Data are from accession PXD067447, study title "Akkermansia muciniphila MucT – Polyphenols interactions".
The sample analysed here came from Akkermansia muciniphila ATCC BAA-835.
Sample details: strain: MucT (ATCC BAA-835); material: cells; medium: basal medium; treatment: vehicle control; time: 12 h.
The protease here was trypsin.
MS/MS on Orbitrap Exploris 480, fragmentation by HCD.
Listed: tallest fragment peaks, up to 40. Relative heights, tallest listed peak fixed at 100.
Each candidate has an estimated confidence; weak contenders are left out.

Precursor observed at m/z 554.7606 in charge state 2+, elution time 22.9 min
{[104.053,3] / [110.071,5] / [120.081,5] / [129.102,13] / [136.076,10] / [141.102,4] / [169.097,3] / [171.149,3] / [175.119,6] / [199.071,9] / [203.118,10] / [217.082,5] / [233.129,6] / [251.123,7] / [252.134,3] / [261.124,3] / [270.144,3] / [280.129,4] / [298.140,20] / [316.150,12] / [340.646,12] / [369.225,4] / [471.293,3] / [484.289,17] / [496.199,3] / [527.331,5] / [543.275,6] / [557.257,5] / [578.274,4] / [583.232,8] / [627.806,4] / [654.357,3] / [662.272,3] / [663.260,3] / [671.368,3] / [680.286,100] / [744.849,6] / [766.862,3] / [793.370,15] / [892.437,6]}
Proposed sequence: ESVLPSSCMR
Confidence: 99%
Modifications: none; Molecular formula: C44H77N13O16S2; Monoisotopic mass: 1107.5053 Da; Intensity explained: 59%; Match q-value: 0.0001; Source protein: Transketolase (Amuc_0530, B2UNZ8); Location: 610-619; Taxon: Akkermansia muciniphila; Observed mass: 1107.507 Da
Fragment matches: 680.286 y6 | 298.140 b3-H2O | 793.370 y7 | 340.646 y6++ | 316.150 b3 | 199.071 b2-H2O | 583.232 y5 | 892.437 y8 | 175.119 y1 | 217.082 b2 | 663.260 y6-NH3 | 104.053 imm M | 496.199 y4 | 662.272 y6-H2O